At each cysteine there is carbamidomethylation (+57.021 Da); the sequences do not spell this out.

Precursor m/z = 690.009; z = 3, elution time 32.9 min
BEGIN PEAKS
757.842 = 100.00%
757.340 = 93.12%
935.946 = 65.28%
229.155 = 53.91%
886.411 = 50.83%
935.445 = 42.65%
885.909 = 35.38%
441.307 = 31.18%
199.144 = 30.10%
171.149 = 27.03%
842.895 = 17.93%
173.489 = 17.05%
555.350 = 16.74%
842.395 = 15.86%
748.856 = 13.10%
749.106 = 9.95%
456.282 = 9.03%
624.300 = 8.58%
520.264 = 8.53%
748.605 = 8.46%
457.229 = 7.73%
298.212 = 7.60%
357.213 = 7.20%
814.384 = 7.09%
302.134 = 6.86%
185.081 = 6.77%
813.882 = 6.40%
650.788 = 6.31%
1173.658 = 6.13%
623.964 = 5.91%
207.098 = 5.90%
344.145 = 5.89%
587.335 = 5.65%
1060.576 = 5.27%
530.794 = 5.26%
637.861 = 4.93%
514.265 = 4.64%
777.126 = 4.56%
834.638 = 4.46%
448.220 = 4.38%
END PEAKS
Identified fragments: y7 = 886.41; y13^2+ = 757.34; y14^2+ = 813.88; y15^2+ = 842.40; y16^2+ = 885.91; y17^2+ = 935.45; y17^3+ = 623.96; b2 = 199.14; b3 = 298.21; b6 = 555.35; a2 = 171.15; int. DLK = 357.21; y17^3+ isotope = 624.30; y13^2+ isotope = 757.84; y14^2+ isotope = 814.38; y15^2+ isotope = 842.90; y17^2+ isotope = 935.95
Peptide: VVVSGLPPSGSW(ox)QDLKDHM
Confidence in the match: about even, 60%
Also possible: VVVSGLPPSGSWQDLKDHM(ox) (less likely, 20%)
Neutral mass: 2067.005 Da

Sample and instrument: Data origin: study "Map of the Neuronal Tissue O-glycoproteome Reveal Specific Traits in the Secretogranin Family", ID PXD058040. The sample was prepared from Homo sapiens. Sample details: strain: SH-SY5Y; material: conditioned culture medium (secretome); genotype: wild type; medium: serum-free RPMI. Protease: trypsin. The instrument was Orbitrap Fusion, and the fragmentation method was HCD.